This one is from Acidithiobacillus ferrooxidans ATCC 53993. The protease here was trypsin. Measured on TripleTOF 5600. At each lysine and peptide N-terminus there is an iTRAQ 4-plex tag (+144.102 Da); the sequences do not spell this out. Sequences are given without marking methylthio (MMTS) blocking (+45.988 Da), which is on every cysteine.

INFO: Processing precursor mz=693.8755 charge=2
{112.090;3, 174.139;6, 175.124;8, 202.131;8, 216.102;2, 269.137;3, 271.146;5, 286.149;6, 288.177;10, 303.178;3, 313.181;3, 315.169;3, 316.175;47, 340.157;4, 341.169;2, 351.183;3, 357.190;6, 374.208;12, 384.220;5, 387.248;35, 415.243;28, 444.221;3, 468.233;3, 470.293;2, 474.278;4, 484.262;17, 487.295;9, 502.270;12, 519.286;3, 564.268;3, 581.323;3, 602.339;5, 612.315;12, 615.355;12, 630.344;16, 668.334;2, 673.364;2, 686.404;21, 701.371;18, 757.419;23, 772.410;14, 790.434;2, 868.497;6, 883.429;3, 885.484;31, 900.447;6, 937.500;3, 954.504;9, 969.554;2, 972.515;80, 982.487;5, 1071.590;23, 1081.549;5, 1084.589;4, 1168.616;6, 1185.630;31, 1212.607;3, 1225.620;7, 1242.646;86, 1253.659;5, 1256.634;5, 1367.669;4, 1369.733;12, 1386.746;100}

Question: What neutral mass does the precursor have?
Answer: The value is 1385.736 Da, the product of (m/z − 1.00728) and 2.

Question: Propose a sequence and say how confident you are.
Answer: GNVSQAAQLAQR [secure, 99%]

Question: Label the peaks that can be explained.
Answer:
mz,ion
972.515,y(9)
316.175,b(2)
387.248,a(3)
1185.630,y(11)
885.484,y(8)
415.243,b(3)
757.419,y(7)
1071.590,y(10)
686.404,y(6)
701.371,b(6)
484.262,b(4)-H2O
630.344,b(5)
772.410,b(7)
502.270,b(4)
612.315,b(5)-H2O
615.355,y(5)
374.208,y(3)
288.177,a(2)
487.295,y(4)
954.504,y(9)-H2O
202.131,b(1)
357.190,y(3)-NH3
286.149,y(2)-NH3
174.139,a(1)
1168.616,y(11)-NH3
602.339,a(5)
474.278,a(4)
1084.589,b(10)
303.178,y(2)
883.429,b(8)-NH3
315.169,int VSQ

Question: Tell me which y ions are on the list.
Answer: y2, y3, y4, y5, y6, y7, y8, y9, y10 and y11.

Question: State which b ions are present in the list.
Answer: b1, b2, b3, b4, b5, b6, b7 and b10.